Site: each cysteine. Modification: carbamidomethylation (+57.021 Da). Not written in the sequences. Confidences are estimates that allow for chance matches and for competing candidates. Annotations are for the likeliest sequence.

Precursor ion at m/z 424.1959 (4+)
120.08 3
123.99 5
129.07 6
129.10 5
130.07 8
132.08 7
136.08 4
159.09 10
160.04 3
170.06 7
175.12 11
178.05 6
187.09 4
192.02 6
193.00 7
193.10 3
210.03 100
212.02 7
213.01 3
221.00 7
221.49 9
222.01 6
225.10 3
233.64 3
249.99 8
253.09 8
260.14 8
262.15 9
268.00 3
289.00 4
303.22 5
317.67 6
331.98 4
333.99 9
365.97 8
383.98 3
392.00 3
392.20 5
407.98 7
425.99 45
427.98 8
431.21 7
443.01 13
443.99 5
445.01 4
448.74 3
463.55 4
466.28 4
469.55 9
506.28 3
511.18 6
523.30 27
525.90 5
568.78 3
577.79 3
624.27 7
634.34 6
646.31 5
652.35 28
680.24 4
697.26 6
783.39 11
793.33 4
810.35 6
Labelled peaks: y1 at 175.12 | y2 at 303.22 | y3 at 466.28 | y3++ at 233.64 | y4 at 523.30 | y4++ at 262.15 | y5 at 652.35 | y6 at 783.39 | y6++ at 392.20 | y7++ at 448.74 | y9++ at 577.79 | y10++ at 646.31 | y10+++ at 431.21 | y11+++ at 469.55 | y4-NH3 at 506.28 | y5-H2O at 634.34 | y5-H2O++ at 317.67 | y9-H2O++ at 568.78 | a2 at 260.14 | DHEE internal at 511.18 | Imm-Y at 136.08 | Imm-W at 159.09
Likeliest peptide: TWDHEELMEGYKR
Posterior probability: 0.99
Mods: none
Calculated monoisotopic mass: 1692.7566 Da
Cleavages seen: 10 of 12
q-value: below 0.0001
Source protein: Asparagine--tRNA ligase, cytoplasmic (LOC113503013, A0A7E5WIQ6)
Position in protein: 485-497
Taxon: Trichoplusia ni
Measured neutral mass: 1692.754 Da
Order not fixed by the main ion series: T1-W2

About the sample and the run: The sample originates from Trichoplusia ni. Sample conditions: strain: High Five cells; material: purified recombinant human UBR4/KCMF1/CALM1 complex with copurified insect proteins; extract: HisTrap affinity and size-exclusion purification. The protein sample was treated with trypsin for digestion. Measured on Orbitrap Exploris 480 (HCD).